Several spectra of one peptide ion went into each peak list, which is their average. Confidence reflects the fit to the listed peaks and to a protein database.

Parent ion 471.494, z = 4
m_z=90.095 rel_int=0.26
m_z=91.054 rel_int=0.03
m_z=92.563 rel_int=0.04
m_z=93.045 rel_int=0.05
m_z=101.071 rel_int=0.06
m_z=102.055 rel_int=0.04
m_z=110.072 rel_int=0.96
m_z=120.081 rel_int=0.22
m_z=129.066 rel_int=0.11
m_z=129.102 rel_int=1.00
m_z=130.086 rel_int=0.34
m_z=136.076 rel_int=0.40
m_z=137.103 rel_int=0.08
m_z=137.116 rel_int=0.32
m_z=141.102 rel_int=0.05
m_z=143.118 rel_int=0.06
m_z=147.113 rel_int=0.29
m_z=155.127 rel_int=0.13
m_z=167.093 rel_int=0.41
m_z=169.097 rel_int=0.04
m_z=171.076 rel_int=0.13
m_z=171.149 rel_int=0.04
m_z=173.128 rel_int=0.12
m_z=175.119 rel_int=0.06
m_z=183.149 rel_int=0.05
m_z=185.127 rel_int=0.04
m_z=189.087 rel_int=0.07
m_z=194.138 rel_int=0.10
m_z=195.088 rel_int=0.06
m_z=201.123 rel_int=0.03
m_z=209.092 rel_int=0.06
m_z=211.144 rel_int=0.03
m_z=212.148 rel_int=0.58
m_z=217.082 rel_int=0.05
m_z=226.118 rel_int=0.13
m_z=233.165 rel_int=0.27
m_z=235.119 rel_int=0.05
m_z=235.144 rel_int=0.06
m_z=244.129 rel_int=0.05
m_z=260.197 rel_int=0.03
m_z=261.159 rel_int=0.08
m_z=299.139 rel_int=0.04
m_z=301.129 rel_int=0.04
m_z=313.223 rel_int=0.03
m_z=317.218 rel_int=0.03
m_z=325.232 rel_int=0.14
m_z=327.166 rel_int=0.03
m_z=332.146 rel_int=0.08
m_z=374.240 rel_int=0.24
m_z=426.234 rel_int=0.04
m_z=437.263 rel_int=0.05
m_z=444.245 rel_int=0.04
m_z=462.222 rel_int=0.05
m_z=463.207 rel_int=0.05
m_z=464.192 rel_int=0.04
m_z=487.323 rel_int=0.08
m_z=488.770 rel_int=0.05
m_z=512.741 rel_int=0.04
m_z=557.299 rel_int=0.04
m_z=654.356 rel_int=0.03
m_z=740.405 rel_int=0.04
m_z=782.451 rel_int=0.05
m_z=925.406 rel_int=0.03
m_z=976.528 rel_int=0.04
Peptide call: TDKVYYHH[Carbamidomethyl]TGHIGGIK - fairly confident; alternatively TDKVYYHHTGH[Carbamidomethyl]IGGIK - doubtful
Too few site-determining ions to place the modification firmly.
Modifications: carbamidomethylation on H8
Formula: C85H127N25O24
Monoisotopic mass: 1881.9486 Da
Protein: Large ribosomal subunit protein uL13 (rplM, P0AA10)
Protein's organism: Escherichia coli
Order not shown by the fragments: T1-D2, K3-V4, T9-H11
Annotated peaks, assuming the first:
| m/z | ion |
|---|---|
| 129.102 | y1-H2O+ |
| 110.072 | H immonium |
| 136.076 | Y immonium |
| 130.086 | y1-NH3+ |
| 147.113 | y1+ |
| 374.240 | y4+ |
| 487.323 | y5+ |
| 189.087 | a2+ |
| 488.770 | y9++ |
| 217.082 | b2+ |
| 782.451 | y8+ |
| 557.299 | y10++ |
| 444.245 | b4+ |
| 464.192 | YYH internal |
| 976.528 | y9+ |
| 260.197 | y2+ |
| 327.166 | b3-H2O+ |
| 317.218 | y3+ |

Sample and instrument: The sample was sourced from Escherichia coli. Peptides were fragmented with HCD.